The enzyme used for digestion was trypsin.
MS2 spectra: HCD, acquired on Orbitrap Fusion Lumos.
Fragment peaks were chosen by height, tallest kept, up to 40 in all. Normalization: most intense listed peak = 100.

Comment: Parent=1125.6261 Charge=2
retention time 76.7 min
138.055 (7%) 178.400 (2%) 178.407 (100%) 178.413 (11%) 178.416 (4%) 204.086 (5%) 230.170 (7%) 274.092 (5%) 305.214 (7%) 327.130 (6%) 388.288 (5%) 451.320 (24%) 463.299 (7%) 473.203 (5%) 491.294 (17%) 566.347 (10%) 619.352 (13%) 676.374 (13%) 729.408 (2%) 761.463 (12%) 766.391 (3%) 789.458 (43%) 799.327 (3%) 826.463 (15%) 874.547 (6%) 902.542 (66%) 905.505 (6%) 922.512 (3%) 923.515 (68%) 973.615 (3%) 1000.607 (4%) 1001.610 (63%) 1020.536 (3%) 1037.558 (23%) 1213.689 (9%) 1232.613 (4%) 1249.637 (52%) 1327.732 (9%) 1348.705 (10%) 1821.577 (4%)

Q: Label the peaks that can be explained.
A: whole tag at 305.214, int(PDN) at 327.130, y1+ at 451.320, a1+ at 463.299, int(PPYD) at 473.203, b1+ at 491.294, y2+ at 566.347, b2+ at 619.352, b3+ at 676.374, y3+ at 729.408, a4+ at 761.463, b4+ at 789.458, y4+ at 826.463, a5+ at 874.547, b5+ at 902.542, y5-H2O+ at 905.505, y5+ at 923.515, a6+ at 973.615, b6+ at 1001.610, y6-NH3+ at 1020.536, y6+ at 1037.558, b8+ at 1213.689, y8-NH3+ at 1232.613, y8+ at 1249.637, b9+ at 1327.732, y9+ at 1348.705

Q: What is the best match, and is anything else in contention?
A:
- [TMTpro]-WQGLIVPDNPPYDK[TMTpro] | 99%